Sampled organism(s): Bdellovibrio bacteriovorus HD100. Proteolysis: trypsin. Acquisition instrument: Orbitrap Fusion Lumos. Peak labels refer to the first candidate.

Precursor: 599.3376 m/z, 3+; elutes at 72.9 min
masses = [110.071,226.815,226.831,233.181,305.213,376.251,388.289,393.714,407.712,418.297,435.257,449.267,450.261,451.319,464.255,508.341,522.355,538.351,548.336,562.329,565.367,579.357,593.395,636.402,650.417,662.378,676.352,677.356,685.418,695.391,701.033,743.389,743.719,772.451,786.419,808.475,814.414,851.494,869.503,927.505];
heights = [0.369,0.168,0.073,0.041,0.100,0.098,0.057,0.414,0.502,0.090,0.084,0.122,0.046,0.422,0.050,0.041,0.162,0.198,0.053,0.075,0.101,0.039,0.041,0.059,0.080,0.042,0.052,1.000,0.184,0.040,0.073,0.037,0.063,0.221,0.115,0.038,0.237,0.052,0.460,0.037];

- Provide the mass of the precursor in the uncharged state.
  Multiplying (m/z − 1.00728) by 3 gives a neutral mass of 1794.991 Da.

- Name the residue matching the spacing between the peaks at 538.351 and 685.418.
  Observed 147.067, residue mass 147.068, matched to phenylalanine (F).

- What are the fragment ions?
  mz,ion
451.319,y1
538.351,y2
685.418,y3
772.451,y4
869.503,y5
435.257,y5++
376.251,b1
562.329,b2
677.356,b3
814.414,b4
407.712,b4++
927.505,b5
464.255,b5++
851.494,y5-H2O
786.419,a4
110.071,imm(H)
305.213,whole tag

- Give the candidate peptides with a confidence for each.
  * [TMTpro]-AWDHLPSFSK[TMTpro] | 0.99

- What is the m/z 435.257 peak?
  mz=435.257; ion=y5++; description=the last 5 residues (PSFSK), charge 2+

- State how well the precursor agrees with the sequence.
  Expected m/z 599.3377; deviation -0.2 ppm.

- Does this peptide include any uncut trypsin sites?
  Zero.

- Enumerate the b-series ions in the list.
  b1, b2, b3, b4 and b5.